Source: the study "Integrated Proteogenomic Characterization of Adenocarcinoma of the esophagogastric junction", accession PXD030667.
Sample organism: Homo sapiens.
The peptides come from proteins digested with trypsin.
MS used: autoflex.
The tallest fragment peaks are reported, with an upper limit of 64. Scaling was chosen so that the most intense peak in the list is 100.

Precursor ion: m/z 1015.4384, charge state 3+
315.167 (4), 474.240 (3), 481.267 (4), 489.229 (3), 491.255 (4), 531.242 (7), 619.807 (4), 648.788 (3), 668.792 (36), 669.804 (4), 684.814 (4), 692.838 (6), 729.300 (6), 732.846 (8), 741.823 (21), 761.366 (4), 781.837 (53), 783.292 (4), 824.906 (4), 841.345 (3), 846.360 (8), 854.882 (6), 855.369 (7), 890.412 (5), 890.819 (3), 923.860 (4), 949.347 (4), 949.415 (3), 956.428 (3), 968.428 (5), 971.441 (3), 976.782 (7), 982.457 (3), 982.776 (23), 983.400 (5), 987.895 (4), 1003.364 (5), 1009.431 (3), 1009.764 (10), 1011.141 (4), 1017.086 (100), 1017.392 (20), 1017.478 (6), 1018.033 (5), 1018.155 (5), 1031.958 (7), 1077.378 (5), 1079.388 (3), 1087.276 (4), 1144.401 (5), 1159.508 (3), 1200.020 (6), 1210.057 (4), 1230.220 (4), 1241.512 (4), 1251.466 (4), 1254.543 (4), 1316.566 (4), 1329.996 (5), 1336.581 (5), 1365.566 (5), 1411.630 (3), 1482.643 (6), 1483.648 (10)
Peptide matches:
1. SQVSEDGTLRS(ph)LEPEPQQSLEDGS(ph)PAK 0.55
2. SQVSEDGT(ph)LRSLEPEPQQSLEDGS(ph)PAK 0.25
The fragments leave the site open.
Annotated peaks (first sequence):
781.837  y(14)^2+
668.792  y(12)^2+
982.776  parent-H3PO4^3+
741.823  b(13)^2+
1009.764  parent-NH3^3+
1483.648  b(13) isotope
732.846  y(14)-H3PO4^2+
846.360  y(15)^2+
531.242  b(5)
1482.643  b(13)
854.882  b(15)^2+
692.838  b(13)-H3PO4^2+
1200.020  y(21)^2+
1336.581  y(12)
1365.566  b(24)^2+
983.400  y(9)
315.167  b(3)
783.292  y(7)
619.807  y(12)-H3PO4^2+
1316.566  b(24)-H3PO4^2+
982.457  b(18)-H3PO4^2+
1009.431  parent-H2O^3+